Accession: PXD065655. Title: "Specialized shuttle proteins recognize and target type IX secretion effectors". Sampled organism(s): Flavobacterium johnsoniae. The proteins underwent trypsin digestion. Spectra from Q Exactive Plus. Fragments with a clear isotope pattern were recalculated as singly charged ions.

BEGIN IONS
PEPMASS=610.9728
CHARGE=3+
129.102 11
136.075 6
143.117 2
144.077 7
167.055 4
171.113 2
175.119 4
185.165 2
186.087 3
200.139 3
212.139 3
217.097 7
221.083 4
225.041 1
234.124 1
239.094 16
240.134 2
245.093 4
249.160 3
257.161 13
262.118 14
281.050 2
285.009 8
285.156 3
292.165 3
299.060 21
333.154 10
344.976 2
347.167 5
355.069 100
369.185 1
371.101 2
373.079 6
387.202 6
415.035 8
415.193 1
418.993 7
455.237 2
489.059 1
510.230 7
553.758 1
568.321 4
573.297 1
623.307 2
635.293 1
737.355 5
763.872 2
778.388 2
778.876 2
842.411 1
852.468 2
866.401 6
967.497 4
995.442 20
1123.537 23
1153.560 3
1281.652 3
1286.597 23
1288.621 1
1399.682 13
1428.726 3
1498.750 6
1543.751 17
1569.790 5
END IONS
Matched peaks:
175.12  y1
347.17  y3
510.23  y4
623.31  y5
737.36  y6
369.19  y6++
866.40  y7
995.44  y8
1123.54  y9
1286.60  y10
1399.68  y11
1498.75  y12
1569.79  y13
842.41  y14++
262.12  b2
333.15  b3
553.76  y9-NH3++
635.29  y10-NH3++
245.09  b2-NH3
415.19  b4-NH3
234.12  a2
285.16  int. NAV
136.08  Y immonium
Peptide: FNAVIYKEENLYGDR [99%]
Modifications: none
Chemical formula: C83H123N21O26
Calculated monoisotopic mass: 1829.8948 Da
Error: +1.0 ppm
Share of listed intensity explained: 35%
Cleavages seen: 13 of 14
Neutral mass: 1829.897 Da
Residues whose order the peaks leave open: G13-D14